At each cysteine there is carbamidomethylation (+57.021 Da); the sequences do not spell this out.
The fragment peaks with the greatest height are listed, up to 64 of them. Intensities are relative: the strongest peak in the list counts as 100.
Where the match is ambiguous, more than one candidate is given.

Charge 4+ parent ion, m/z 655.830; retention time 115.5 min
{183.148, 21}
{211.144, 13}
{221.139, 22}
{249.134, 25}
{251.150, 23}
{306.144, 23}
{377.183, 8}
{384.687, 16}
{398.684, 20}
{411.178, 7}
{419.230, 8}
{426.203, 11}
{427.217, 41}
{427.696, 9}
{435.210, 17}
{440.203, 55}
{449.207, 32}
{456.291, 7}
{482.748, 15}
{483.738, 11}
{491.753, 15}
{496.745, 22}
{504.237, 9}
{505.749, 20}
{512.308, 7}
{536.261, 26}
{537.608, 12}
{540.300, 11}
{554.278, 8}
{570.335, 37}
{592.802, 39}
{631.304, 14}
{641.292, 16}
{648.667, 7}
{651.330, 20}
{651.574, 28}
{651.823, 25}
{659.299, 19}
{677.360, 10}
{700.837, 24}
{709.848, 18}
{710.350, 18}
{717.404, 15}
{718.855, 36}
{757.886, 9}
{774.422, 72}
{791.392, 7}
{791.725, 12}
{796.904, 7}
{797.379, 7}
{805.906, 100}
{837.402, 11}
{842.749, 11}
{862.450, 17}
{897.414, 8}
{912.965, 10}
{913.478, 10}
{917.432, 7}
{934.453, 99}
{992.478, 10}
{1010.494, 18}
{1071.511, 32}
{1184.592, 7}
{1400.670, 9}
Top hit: [+42.0106]-HVWSHHALPITDLHCGFGGPLAR
ID confidence: secure
Intensity explained: 73%
Cleavages seen: 11 of 22
Protein's organism: Homo sapiens
Neutral mass: 2619.291 Da
Matched peaks: 456.29 -> y4; 570.34 -> y6 +GG; 717.40 -> y7 +F; 774.42 -> y8 +G; 934.45 -> y9 +C; 1071.51 -> y10 +H; 536.26 -> y10(2+); 1184.59 -> y11 +L; 592.80 -> y11(2+); 1400.67 -> y13 +TD; 700.84 -> y13(2+); 805.91 -> y15(2+) +PI; 537.61 -> y15(3+); 862.45 -> y16(2+) +L; 897.41 -> b7; 449.21 -> b7(2+); 1010.49 -> b8 +L; 505.75 -> b8(2+); 554.28 -> b9(2+) +P; 718.86 -> b12(2+) +ITD; 917.43 -> y9-NH3; 796.90 -> y15-H2O(2+); 440.20 -> b7-H2O(2+); 992.48 -> b8-H2O; 496.75 -> b8-H2O(2+); 709.85 -> b12-H2O(2+); 251.15 -> a2; 651.33 -> precursor-H2O(4+); 651.57 -> precursor-NH3(4+); 183.15 -> LP-CO internal; 211.14 -> LP internal; 411.18 -> WSH internal; 427.22 -> PITD internal; 540.30 -> PITDL internal; 677.36 -> PITDLH internal; 651.82 -> precursor-NH3(4+) isotope; 710.35 -> b12-H2O(2+) isotope

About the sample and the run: Organism of origin: Homo sapiens. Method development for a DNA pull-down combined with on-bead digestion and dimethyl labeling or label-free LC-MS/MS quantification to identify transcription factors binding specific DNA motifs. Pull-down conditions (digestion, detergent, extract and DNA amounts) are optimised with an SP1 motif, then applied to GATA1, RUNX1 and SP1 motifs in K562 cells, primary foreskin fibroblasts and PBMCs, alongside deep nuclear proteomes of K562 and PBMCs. Digestion enzyme: trypsin. Fragmentation was done with HCD.